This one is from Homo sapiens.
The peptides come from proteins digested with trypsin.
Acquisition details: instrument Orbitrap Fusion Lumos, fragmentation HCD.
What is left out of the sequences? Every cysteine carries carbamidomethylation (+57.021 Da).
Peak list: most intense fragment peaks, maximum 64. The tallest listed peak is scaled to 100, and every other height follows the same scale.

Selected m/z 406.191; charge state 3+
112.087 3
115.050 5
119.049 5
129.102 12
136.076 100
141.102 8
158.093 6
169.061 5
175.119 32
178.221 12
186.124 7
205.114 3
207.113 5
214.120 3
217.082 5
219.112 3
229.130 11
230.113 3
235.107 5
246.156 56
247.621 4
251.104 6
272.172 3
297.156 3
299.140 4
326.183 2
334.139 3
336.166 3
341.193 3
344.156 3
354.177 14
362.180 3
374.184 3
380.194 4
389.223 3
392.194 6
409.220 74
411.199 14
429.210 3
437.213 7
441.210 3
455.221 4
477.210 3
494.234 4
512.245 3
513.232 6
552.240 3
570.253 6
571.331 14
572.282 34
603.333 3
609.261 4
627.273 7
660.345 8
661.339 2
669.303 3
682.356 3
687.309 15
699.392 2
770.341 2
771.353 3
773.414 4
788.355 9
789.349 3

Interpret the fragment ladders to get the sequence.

The precursor's neutral mass is 1215.551 Da, given m/z 406.191 and charge 3+.

Start at 19.018 (water plus a proton) and follow the y series from the C-terminus:
y1 175.119: +156.101 = R
y2 246.156: +71.037 = A
y3 409.220: +163.064 = Y
y4 572.282: +163.062 = Y
y5 687.309: +115.027 = D
y6 788.355: +101.046 = T
The last y ion falls 428.20 short of MH+, which corresponds to a stretch that the mass alone does not identify

Combined: [428.20 Da]TDYYAR. These steps give only the mass of each gap.

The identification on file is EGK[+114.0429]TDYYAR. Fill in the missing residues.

428.20: EGK[+114.0429], 428.202 by calculation
Total: 1215.552 Da calculated, 1215.551 Da from the precursor.

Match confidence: secure, 99%
Fragment annotation:
immonium R-17 112.087
immonium Y 136.076
y1-17 158.093
b2-18 169.061
y1 175.119
y3(2+) 205.114
int YA-28 207.113
int TD 217.082
y2-17 229.130
int YA 235.107
y2 246.156
y5(2+) 344.156
y3-17 392.194
y3 409.220
b3-18 411.199
b3 429.210
b4-18 512.245
b4-17 513.232
y4 572.282
b5-18 627.273
y5-18 669.303
y5 687.309
y6-18 770.341
y6 788.355